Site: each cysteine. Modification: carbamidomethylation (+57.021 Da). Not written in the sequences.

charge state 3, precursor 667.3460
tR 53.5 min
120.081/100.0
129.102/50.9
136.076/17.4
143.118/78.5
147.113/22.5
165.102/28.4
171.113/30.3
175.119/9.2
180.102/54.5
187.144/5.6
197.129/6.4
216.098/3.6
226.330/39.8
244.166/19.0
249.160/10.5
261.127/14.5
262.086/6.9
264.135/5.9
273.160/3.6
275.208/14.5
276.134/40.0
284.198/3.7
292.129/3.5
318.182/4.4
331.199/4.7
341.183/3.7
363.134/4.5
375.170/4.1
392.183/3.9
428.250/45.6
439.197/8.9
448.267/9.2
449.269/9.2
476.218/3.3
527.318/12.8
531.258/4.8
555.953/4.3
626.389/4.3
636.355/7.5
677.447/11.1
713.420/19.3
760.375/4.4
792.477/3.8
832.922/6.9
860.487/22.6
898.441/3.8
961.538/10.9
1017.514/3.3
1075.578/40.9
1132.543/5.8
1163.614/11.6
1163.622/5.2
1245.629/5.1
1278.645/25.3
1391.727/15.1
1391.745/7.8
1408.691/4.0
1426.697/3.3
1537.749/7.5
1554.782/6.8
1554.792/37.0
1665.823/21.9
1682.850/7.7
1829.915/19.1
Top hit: AVFQYIDENQDRFVKK 0.99
PTMs: none
Formula: C91H138N24O27
Calculated monoisotopic mass: 1999.0163 Da
Precursor mass error: -0.1 ppm
Backbone bonds with an ion: 10 of 15
Protein: Cytosolic non-specific dipeptidase (Cndp2, Q6Q0N1)
Protein's organism: Rattus norvegicus
Measured neutral mass: 1999.016 Da
Order not shown by the fragments: A1-V2, E8-Q10, R12-V14
Interpreted peaks:
120.08 imm F
129.10 y1-H2O
136.08 imm Y
143.12 a2
147.11 y1
171.11 b2
264.14 int(QY-CO)
275.21 y2
276.13 int(FQ)
292.13 int(QY)
318.18 b3
392.18 int(YID)
439.20 int(FQY)
677.45 y5
792.48 y6
832.92 y13-H2O^2
1163.61 y9
1278.65 y10
1391.73 y11
1554.79 y12
1665.82 y13-NH3
1682.85 y13
1829.92 y14

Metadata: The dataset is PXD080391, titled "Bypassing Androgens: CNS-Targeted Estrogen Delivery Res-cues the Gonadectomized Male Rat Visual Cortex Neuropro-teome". The sample is from Rattus norvegicus. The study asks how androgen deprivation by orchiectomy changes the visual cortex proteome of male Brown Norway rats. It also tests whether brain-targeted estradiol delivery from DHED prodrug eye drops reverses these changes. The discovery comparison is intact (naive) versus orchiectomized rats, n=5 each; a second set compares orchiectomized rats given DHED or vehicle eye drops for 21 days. Visual cortex homogenized in 8 M urea, reduced, alkylated, trypsin digested, C18 cleanup; nanoLC on PepMap Neo C18 with Orbitrap Exploris 480, positive mode, DDA (90 min gradient) and DIA (60 min, variable 8 m/z windows). The sample: strain: Brown Norway; material: visual cortex; treatment: orchiectomy. Digestion of the proteins employed trypsin. The peptides were measured on Orbitrap Exploris 480.